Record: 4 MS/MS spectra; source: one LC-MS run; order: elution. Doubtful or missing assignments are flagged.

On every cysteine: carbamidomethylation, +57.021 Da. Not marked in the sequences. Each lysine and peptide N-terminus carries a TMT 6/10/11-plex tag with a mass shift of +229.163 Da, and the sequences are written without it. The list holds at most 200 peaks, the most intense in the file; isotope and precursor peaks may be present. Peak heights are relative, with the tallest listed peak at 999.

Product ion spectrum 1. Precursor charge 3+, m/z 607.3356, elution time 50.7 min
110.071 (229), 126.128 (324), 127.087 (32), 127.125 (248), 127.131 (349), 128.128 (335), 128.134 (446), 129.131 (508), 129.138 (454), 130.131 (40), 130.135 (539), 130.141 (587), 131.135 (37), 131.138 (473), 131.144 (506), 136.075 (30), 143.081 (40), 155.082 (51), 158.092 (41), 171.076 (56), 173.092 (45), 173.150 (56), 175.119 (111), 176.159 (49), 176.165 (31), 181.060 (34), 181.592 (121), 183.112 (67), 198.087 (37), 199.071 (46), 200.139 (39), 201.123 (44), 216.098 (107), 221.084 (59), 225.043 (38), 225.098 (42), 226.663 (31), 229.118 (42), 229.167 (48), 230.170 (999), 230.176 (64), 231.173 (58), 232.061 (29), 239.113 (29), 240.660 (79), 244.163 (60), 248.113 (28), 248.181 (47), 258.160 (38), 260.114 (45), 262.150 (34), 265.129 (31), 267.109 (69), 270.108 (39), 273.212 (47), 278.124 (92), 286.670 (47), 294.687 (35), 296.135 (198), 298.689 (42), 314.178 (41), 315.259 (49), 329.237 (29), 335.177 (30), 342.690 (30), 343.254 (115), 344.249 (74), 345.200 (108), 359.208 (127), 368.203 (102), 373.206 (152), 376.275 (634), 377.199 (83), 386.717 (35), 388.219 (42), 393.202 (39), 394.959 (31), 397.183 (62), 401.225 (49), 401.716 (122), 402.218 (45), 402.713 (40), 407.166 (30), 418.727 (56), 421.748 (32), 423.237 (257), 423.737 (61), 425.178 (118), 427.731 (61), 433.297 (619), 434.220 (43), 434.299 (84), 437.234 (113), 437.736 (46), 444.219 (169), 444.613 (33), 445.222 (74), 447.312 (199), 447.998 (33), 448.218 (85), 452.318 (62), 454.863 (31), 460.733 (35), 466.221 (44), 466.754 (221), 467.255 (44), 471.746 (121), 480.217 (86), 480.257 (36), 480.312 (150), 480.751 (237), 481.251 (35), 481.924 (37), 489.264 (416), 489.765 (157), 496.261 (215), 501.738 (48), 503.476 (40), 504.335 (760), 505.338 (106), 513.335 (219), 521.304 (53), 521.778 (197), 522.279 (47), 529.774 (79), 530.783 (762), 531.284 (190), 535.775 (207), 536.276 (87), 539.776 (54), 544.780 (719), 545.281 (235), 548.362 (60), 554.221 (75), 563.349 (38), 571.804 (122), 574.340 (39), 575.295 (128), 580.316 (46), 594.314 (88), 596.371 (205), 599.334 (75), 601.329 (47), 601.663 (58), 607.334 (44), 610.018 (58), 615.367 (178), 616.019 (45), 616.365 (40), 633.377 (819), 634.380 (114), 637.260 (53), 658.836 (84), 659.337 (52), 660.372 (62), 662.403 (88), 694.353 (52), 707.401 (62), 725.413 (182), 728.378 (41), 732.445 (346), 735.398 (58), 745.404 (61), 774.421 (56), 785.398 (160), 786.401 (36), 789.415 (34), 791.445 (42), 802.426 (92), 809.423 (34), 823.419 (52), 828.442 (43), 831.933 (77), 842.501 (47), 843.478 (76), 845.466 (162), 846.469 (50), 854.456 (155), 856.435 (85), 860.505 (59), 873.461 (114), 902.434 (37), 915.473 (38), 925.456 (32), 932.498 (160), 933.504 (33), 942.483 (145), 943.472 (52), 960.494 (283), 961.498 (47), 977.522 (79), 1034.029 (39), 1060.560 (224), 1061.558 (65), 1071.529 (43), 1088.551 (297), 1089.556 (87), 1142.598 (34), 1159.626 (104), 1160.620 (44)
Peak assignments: no ion series assigned
Putative IDs: not identified

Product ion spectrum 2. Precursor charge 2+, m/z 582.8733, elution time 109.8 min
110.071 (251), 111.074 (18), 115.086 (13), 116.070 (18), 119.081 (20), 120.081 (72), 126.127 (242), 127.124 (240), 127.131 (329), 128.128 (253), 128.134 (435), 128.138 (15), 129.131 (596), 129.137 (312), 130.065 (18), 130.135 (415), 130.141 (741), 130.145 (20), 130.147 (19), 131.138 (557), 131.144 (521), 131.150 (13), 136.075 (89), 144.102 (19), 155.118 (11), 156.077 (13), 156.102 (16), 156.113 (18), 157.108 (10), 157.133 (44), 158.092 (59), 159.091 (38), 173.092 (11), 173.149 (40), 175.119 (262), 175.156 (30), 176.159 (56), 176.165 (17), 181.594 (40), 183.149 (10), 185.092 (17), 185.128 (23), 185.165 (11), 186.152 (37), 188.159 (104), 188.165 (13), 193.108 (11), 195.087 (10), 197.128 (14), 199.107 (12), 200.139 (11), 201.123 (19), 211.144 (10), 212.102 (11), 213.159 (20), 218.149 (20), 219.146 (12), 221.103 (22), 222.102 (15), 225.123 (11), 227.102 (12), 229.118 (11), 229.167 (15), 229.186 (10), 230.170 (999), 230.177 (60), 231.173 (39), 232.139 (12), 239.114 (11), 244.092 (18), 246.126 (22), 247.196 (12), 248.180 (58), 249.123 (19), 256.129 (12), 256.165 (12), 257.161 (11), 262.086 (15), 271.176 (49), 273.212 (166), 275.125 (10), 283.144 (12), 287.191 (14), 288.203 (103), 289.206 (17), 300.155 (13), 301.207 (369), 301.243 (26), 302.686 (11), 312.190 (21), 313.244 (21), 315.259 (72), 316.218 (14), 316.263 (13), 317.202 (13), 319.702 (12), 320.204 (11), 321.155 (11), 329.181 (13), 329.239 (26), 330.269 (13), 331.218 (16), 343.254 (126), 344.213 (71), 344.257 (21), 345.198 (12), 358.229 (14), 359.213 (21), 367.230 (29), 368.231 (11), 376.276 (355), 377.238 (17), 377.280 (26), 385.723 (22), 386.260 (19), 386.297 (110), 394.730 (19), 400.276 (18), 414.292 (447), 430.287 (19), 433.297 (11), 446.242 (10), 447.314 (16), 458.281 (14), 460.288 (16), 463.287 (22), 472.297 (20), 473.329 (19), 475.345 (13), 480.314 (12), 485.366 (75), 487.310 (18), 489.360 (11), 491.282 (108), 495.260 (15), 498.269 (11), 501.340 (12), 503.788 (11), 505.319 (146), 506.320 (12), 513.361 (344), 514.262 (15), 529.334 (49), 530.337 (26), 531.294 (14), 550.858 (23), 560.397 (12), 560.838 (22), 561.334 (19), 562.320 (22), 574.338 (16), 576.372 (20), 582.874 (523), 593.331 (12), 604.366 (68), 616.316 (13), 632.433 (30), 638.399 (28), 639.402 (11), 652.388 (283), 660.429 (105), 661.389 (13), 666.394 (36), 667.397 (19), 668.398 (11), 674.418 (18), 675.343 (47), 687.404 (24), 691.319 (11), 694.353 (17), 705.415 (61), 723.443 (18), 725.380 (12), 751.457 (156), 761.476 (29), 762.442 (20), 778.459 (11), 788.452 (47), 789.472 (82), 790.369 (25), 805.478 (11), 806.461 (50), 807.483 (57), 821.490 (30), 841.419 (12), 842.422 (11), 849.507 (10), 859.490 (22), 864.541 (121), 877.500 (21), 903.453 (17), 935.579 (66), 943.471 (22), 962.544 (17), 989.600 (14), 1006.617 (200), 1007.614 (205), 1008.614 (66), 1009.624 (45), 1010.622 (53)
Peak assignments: 175.119 = y1, 288.203 = y2, 652.388 = y5, 864.541 = y7, 301.207 = b1, 400.276 = b2, 513.361 = b3, 157.108 = y1-H2O, 158.092 = y1-NH3, 271.176 = y2-NH3, 487.310 = b7-NH3(2+), 273.212 = a1, 485.366 = a3, 582.874 = precursor(2+), 110.071 = Imm-H, 230.170 = cleaved tag, 126.127 = tag reporter, 127.124 = tag reporter, 127.131 = tag reporter, 128.128 = tag reporter, 128.134 = tag reporter, 128.138 = tag reporter, 129.131 = tag reporter, 129.137 = tag reporter, 130.135 = tag reporter, 130.141 = tag reporter, 130.145 = tag reporter, 130.147 = tag reporter, 131.138 = tag reporter, 131.144 = tag reporter, 131.150 = tag reporter, 111.074 = Imm-H 13C, 231.173 = cleaved tag 13C, 289.206 = y2 13C
Putative IDs:
- AVLVQHLR	less likely, 35%

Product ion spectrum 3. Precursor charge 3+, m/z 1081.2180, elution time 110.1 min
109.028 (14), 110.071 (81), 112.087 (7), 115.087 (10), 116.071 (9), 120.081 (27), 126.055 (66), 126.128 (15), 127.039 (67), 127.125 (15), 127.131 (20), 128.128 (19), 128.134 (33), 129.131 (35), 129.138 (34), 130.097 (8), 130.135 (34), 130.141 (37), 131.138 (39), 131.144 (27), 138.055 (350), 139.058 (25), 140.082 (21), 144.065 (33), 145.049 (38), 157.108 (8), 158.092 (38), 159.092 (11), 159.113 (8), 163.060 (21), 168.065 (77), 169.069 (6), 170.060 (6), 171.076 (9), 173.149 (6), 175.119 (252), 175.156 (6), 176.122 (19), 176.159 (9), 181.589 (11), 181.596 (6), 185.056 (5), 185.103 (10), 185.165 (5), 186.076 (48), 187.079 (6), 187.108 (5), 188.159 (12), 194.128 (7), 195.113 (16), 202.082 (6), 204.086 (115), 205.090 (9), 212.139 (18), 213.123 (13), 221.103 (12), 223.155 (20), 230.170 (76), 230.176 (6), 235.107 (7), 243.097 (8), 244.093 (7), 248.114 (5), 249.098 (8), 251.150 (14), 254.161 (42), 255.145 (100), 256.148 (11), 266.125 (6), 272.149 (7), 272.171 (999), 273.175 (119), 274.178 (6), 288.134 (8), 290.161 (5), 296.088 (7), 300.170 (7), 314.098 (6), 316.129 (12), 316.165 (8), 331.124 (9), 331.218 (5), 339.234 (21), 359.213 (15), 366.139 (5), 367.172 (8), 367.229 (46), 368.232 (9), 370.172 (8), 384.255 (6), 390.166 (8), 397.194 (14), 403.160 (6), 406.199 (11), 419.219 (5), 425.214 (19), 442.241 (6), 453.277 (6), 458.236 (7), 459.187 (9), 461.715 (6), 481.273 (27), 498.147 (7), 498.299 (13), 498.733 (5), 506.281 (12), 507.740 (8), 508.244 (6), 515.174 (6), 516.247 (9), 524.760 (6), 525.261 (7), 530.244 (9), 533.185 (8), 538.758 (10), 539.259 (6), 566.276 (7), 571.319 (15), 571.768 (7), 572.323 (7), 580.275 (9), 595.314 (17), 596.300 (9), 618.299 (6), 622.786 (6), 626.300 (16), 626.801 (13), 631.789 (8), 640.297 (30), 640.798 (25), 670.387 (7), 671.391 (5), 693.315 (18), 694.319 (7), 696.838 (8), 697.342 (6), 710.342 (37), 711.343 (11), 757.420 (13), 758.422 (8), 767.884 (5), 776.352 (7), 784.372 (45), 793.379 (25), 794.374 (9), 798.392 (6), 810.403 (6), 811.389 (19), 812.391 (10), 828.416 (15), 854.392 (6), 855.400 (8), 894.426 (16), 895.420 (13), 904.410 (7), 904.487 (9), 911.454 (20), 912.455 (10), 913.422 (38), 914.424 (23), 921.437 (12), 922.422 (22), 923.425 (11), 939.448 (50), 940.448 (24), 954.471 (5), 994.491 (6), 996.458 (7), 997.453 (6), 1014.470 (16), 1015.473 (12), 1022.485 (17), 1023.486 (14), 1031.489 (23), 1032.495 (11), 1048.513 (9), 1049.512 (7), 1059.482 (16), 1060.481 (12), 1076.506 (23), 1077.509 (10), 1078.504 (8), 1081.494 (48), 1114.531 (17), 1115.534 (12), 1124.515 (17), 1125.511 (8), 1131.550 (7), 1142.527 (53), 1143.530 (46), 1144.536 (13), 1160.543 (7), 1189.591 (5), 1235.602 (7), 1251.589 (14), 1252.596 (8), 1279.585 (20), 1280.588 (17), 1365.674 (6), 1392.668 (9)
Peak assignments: no ion series assigned
Putative IDs: unidentified

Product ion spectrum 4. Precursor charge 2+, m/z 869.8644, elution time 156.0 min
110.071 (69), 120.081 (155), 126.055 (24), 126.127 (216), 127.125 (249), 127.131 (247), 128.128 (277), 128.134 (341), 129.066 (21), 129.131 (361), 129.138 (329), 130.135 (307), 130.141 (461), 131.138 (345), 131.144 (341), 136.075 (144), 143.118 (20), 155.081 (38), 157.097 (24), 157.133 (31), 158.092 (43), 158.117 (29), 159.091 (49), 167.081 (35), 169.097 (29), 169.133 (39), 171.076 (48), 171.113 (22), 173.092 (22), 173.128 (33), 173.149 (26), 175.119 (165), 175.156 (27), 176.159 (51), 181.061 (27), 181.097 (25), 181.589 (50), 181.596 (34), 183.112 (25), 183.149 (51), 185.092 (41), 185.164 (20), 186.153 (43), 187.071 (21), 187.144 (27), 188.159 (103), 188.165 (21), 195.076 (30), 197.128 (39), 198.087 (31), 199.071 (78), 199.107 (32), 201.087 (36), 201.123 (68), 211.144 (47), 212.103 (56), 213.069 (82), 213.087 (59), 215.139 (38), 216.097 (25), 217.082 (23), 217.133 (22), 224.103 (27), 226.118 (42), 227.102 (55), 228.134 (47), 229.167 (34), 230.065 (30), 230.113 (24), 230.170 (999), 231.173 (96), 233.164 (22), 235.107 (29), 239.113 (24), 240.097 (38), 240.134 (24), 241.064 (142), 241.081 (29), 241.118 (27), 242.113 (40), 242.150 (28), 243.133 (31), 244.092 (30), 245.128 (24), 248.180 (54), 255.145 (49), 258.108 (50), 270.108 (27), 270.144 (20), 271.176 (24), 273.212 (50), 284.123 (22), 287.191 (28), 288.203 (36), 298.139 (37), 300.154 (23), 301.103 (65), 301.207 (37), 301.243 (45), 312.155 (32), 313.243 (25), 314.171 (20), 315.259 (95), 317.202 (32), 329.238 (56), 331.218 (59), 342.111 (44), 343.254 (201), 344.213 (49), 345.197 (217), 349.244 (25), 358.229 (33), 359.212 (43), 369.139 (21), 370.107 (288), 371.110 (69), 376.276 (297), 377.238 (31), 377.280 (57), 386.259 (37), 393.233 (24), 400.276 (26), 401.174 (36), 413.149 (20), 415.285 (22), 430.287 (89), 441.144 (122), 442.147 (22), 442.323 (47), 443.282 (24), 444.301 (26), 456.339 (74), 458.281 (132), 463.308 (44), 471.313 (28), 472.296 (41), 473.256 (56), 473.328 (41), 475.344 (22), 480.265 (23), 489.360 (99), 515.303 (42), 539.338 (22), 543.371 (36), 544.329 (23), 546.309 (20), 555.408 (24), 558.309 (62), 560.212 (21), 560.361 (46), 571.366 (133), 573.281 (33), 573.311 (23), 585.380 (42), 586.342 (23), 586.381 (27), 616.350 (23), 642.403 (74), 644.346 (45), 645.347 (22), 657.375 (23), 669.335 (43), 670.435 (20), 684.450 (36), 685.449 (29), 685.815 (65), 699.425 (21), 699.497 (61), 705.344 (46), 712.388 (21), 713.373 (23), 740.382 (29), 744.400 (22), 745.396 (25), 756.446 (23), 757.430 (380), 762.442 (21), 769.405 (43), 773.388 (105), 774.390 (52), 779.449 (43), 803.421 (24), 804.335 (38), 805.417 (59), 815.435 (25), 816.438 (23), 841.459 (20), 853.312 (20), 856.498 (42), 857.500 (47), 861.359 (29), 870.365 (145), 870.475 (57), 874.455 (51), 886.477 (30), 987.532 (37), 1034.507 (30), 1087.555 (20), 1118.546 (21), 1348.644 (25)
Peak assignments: no ion series assigned
Putative IDs: no peptide assigned

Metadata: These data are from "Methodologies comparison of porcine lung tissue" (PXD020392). Organism: Sus scrofa domesticus. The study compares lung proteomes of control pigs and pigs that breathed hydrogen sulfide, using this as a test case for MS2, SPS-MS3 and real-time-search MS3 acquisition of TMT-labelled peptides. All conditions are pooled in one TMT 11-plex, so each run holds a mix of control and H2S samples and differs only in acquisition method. The sample: material: lung tissue; tmt mix: control and hydrogen sulfide inhalation lung samples; fraction: fraction 4. The proteins were cleaved with trypsin. Tandem mass spectra were obtained on Orbitrap Fusion Lumos by means of HCD fragmentation.